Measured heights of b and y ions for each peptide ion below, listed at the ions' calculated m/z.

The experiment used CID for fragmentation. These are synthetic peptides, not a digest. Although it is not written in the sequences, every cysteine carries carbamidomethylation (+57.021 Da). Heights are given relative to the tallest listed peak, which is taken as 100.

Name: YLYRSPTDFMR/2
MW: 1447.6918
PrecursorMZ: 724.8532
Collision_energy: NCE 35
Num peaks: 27
277.155 2 b2
306.159 1 y2
335.155 1 y5²⁺
427.197 1 y7²⁺
440.218 1 b3
441.229 1 b7²⁺
453.228 79 y3
498.743 1 b8²⁺
505.248 1 y8²⁺
568.255 3 y4
572.277 1 b9²⁺
586.779 3 y9²⁺
596.319 10 b4
637.797 1 b10²⁺
643.322 1 y10²⁺
669.302 1 y5
683.351 5 b5
766.355 12 y6
780.404 1 b6
853.387 19 y7
881.452 2 b7
996.479 100 b8
1009.488 1 y8
1143.547 6 b9
1172.552 1 y9
1274.587 8 b10
1285.636 1 y10

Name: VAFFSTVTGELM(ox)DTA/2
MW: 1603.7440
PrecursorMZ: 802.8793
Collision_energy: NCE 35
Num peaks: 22
306.130 2 y3
318.181 5 b3
453.165 8 y4
465.250 6 b4
552.282 3 b5
566.249 41 y5
653.329 10 b6
695.292 9 y6
752.313 71 y7
752.398 71 b7
853.361 100 y8
853.445 100 b8
910.467 6 b9
952.429 12 y9
1039.510 42 b10
1053.477 8 y10
1140.509 13 y11
1152.594 11 b11
1287.577 8 y12
1299.629 7 b12
1414.656 4 b13
1434.646 1 y13

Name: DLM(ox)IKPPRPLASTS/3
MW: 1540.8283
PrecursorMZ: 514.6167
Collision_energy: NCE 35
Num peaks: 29
207.098 2 y2
229.118 1 b2
294.130 1 y3
309.170 1 b5²⁺
357.696 1 b6²⁺
365.167 1 y4
366.206 1 y7²⁺
376.154 2 b3
406.223 1 b7²⁺
414.732 4 y8²⁺
463.259 1 y9²⁺
478.251 1 y5
484.273 2 b8²⁺
489.238 2 b4
527.306 2 y10²⁺
532.800 1 b9²⁺
575.304 1 y6
583.848 5 y11²⁺
589.342 2 b10²⁺
617.333 1 b5
624.860 5 b11²⁺
657.366 19 y12²⁺
668.376 25 b12²⁺
714.385 2 b6
718.900 100 b13²⁺
731.405 1 y7
811.438 1 b7
828.457 1 y8
925.510 1 y9

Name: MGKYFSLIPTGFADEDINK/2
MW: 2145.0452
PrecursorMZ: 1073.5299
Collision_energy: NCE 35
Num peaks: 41
317.164 1 b3
374.240 1 y3
480.228 2 b4
489.267 2 y4
519.278 1 b9²⁺
555.259 1 y10²⁺
598.313 1 b11²⁺
603.786 2 y11²⁺
618.309 5 y5
627.296 7 b5
660.328 1 y12²⁺
707.365 1 b13²⁺
714.328 2 b6
733.336 2 y6
760.386 1 y14²⁺
804.373 4 y7
827.412 14 b7
829.400 2 b15²⁺
915.451 2 y16²⁺
940.496 57 b8
943.456 1 b17²⁺
951.442 3 y8
979.499 3 y17²⁺
1000.477 4 b18²⁺
1008.463 11 y9
1037.549 5 b9
1109.511 1 y10
1138.597 3 b10
1195.618 1 b11
1206.564 100 y11
1319.648 16 y12
1342.686 2 b12
1413.724 2 b13
1432.732 5 y13
1519.764 8 y14
1528.750 4 b14
1657.793 1 b15
1666.832 3 y15
1772.820 2 b16
1829.896 3 y16
1885.904 2 b17

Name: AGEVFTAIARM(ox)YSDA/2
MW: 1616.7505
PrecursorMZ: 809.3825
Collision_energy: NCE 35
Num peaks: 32
258.108 2 b3
292.114 3 y3
357.177 4 b4
415.179 1 y7²⁺
455.177 6 y4
504.245 7 b5
508.780 3 b10²⁺
582.298 23 b11²⁺
602.213 15 y5
605.293 6 b6
631.298 5 y11²⁺
663.829 19 b12²⁺
676.330 15 b7
680.832 4 y12²⁺
707.345 77 b13²⁺
745.353 4 y13²⁺
758.314 42 y6
764.859 100 b14²⁺
773.864 19 y14²⁺
789.414 27 b8
829.351 48 y7
860.451 23 b9
942.435 24 y8
1013.472 17 y9
1016.552 34 b10
1114.520 18 y10
1163.588 23 b11
1261.588 17 y11
1326.651 23 b12
1360.657 1 y12
1413.683 5 b13
1489.699 1 y13

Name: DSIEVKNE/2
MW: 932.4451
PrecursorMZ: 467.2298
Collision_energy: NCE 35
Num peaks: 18
148.060 7 y1
203.066 10 b2
245.137 5 y4²⁺
262.103 9 y2
309.658 1 y5²⁺
316.150 14 b3
366.200 34 y6²⁺
390.198 42 y3
393.703 3 b7²⁺
409.716 9 y7²⁺
445.193 46 b4
489.267 53 y4
544.261 29 b5
618.309 100 y5
672.356 7 b6
731.393 25 y6
786.399 15 b7
818.425 1 y7

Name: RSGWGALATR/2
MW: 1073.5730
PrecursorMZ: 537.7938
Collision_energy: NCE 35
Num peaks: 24
175.119 43 y1
244.140 10 b2
266.166 1 y5²⁺
276.167 13 y2
301.162 5 b3
308.154 3 b6²⁺
347.204 11 y3
364.696 9 b7²⁺
387.716 4 y7²⁺
400.214 14 b8²⁺
416.227 4 y8²⁺
450.738 19 b9²⁺
460.288 15 y4
487.241 17 b4
531.325 21 y5
544.263 9 b5
588.346 35 y6
615.300 46 b6
728.384 84 b7
774.426 14 y7
799.421 89 b8
831.447 45 y8
900.469 87 b9
918.479 100 y9

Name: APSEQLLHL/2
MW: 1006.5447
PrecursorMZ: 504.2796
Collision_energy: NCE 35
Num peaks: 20
169.097 5 b2
248.168 1 y4²⁺
256.129 2 b3
269.161 14 y2
312.197 1 y5²⁺
376.719 1 y6²⁺
382.245 10 y3
385.172 5 b4
420.235 8 y7²⁺
438.732 47 b8²⁺
468.761 100 y8²⁺
495.329 74 y4
513.230 2 b5
623.388 12 y5
626.314 4 b6
739.398 11 b7
752.430 6 y6
839.462 32 y7
876.457 4 b8
936.515 1 y8

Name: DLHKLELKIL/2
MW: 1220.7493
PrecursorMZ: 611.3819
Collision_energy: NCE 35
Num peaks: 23
229.118 1 b2
245.186 5 y2
304.182 1 b5²⁺
308.207 1 y5²⁺
366.177 7 b3
373.281 3 y3
425.245 1 b7²⁺
428.797 1 y7²⁺
486.365 5 y4
489.293 22 b8²⁺
494.272 4 b4
497.326 14 y8²⁺
545.835 100 b9²⁺
553.868 14 y9²⁺
607.356 1 b5
615.408 1 y5
728.492 6 y6
736.399 8 b6
849.483 11 b7
856.587 6 y7
977.578 10 b8
993.646 1 y8
1090.662 1 b9

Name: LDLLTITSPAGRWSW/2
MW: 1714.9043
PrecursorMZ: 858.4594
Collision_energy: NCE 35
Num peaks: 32
292.129 6 y2
342.202 9 b3
455.286 7 b4
478.208 6 y3
524.254 4 y9²⁺
556.334 11 b5
619.859 2 b12²⁺
631.320 2 y11²⁺
634.310 8 y4
669.418 20 b6
687.862 4 y12²⁺
691.331 27 y5
712.898 6 b13²⁺
744.404 8 y13²⁺
756.414 41 b14²⁺
762.368 5 y6
770.466 12 b7
801.917 1 y14²⁺
859.421 1 y7
946.453 76 y8
954.551 1 b9
1025.588 5 b10
1047.501 100 y9
1082.609 2 b11
1160.585 28 y10
1238.710 25 b12
1261.632 31 y11
1374.716 3 y12
1424.790 24 b13
1487.801 1 y13
1511.822 7 b14
1602.828 1 y14

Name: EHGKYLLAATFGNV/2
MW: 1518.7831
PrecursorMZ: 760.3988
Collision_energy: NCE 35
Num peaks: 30
232.129 3 y2
267.109 10 b2
289.151 9 y3
324.130 1 b3
421.232 5 b7²⁺
436.219 30 y4
452.225 2 b4
492.269 8 b9²⁺
537.267 71 y5
608.304 73 y6
615.289 6 b5
616.327 17 b11²⁺
627.348 12 y12²⁺
644.838 18 b12²⁺
679.341 72 y7
695.878 18 y13²⁺
701.859 100 b13²⁺
728.373 51 b6
792.425 37 y8
841.457 33 b7
905.509 10 y9
912.494 42 b8
983.531 62 b9
1068.572 9 y10
1084.579 28 b10
1196.667 3 y11
1231.647 6 b11
1253.689 39 y12
1288.668 6 b12
1402.711 1 b13

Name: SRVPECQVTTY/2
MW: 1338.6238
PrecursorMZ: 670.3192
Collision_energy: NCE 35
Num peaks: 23
244.140 6 b2
283.129 23 y2
285.156 1 b5²⁺
343.209 10 b3
365.171 1 b6²⁺
384.177 14 y3
429.200 2 b7²⁺
440.262 1 b4
478.735 10 b8²⁺
483.245 4 y4
529.258 15 b9²⁺
569.304 6 b5
579.782 100 b10²⁺
611.304 5 y5
729.335 4 b6
771.334 5 y6
857.393 11 b7
900.377 1 y7
956.462 48 b8
997.430 15 y8
1057.510 43 b9
1096.498 6 y9
1158.557 6 b10

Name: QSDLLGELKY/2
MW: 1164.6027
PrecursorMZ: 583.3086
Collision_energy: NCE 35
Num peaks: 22
182.081 26 y1
216.098 4 b2
310.176 21 y2
331.125 4 b3
361.708 1 y6²⁺
418.250 1 y7²⁺
423.260 41 y3
444.209 6 b4
475.763 1 y8²⁺
492.772 25 b9²⁺
519.279 1 y9²⁺
552.303 12 y4
557.293 14 b5
609.324 100 y5
614.314 3 b6
722.408 35 y6
743.357 17 b7
835.492 7 y7
856.441 32 b8
950.519 11 y8
984.536 22 b9
1037.551 3 y9

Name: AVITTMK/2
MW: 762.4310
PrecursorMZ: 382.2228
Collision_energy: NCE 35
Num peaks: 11
147.113 4 y1
171.113 27 b2
278.153 1 y2
284.197 3 b3
297.170 5 y5²⁺
346.704 1 y6²⁺
480.249 13 y4
486.292 1 b5
593.333 100 y5
617.333 1 b6
692.401 1 y6